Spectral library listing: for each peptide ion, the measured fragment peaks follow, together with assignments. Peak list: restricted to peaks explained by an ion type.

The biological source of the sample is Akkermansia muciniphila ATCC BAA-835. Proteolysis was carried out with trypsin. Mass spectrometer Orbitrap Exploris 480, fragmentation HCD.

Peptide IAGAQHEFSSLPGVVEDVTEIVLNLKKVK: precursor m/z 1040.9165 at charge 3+
1141.56 ... 100 (b11)
1123.55 ... 64 (b11-H2O)
990.59 ... 48 (y18++)
597.29 ... 46 (internal PGVVED)
1284.83 ... 44 (y11)
941.66 ... 36 (y8)
707.35 ... 29 (b7)
842.58 ... 28 (y7)
129.10 ... 27 (y1-H2O)
1054.74 ... 27 (y9)
1028.49 ... 25 (b10)
1394.71 ... 24 (b14)
729.50 ... 23 (y6)
648.32 ... 22 (b13++)
697.86 ... 22 (b14++)
1183.79 ... 22 (y10)
578.31 ... 22 (b6)
374.27 ... 20 (y3)
1034.92 ... 20 (prec-H2O+++)
1010.47 ... 20 (b10-H2O)
1207.68 ... 19 (y22++)
854.42 ... 18 (b8)
254.15 ... 17 (internal PGV)
1627.96 ... 16 (y14)
1498.91 ... 16 (y13)
120.08 ... 16 (imm. F)
155.08 ... 15 (internal PG)
642.92 ... 15 (y11++)
353.22 ... 14 (internal PGVV)
1340.76 ... 13 (y24++)
864.02 ... 13 (y15++)
1295.64 ... 13 (b13)
482.26 ... 13 (internal PGVVE)
502.37 ... 13 (y4)
1024.99 ... 12 (b20-H2O++)
869.42 ... 12 (b17++)
747.39 ... 11 (b15++)
1113.56 ... 11 (a11)
246.18 ... 10 (y2)
689.35 ... 10 (b14-NH3++)
941.45 ... 10 (b9)
110.07 ... 10 (imm. H)
147.11 ... 10 (y1)
1134.17 ... 9 (y21++)
Match confidence: near certain, 99%

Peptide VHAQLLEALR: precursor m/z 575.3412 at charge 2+
913.55 ... 100 (y8)
525.81 ... 49 (y9++)
237.13 ... 49 (b2)
842.51 ... 28 (y7)
308.17 ... 15 (b3)
175.12 ... 11 (y1)
209.14 ... 10 (a2)
714.45 ... 10 (y6)
110.07 ... 10 (imm. H)
359.24 ... 4 (y3)
Match confidence: near certain, 99%